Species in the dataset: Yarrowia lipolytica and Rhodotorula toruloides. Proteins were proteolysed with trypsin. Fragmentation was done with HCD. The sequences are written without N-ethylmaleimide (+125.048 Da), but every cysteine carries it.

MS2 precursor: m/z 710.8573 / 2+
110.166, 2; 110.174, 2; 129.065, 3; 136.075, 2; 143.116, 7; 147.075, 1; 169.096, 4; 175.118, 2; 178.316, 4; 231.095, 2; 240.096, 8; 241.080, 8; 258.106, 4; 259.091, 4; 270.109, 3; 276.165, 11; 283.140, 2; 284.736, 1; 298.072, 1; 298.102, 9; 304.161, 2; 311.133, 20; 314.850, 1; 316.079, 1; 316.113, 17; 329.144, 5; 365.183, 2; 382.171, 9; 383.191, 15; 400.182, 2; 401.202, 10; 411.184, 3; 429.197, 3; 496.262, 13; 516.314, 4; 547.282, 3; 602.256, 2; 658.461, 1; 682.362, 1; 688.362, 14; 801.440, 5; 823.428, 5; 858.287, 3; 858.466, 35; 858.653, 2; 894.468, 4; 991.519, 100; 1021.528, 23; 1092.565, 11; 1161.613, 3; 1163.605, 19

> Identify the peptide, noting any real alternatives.
EQAAYGLGDLVER
Confidence: 99%

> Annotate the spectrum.
Imm-Y = 136.075, y1 = 175.118, b2-H2O = 240.096, b2-NH3 = 241.080, b2 = 258.106, y2 = 304.161, b3-H2O = 311.133, b3 = 329.144, b4-H2O = 382.171, b4 = 400.182, y4 = 516.314, b6-H2O = 602.256, y6 = 688.362, y7 = 801.440, y8 = 858.466, y9 = 1021.528, y10 = 1092.565, y11 = 1163.605
Probable second peptide in the scan: EEGIPAIYGVDTR [z=2] - b2 = 259.091, y2 = 276.165, b3 = 316.113, b4 = 429.197, y5 = 547.282, y7 = 823.428, y8 = 894.468, y9 = 991.519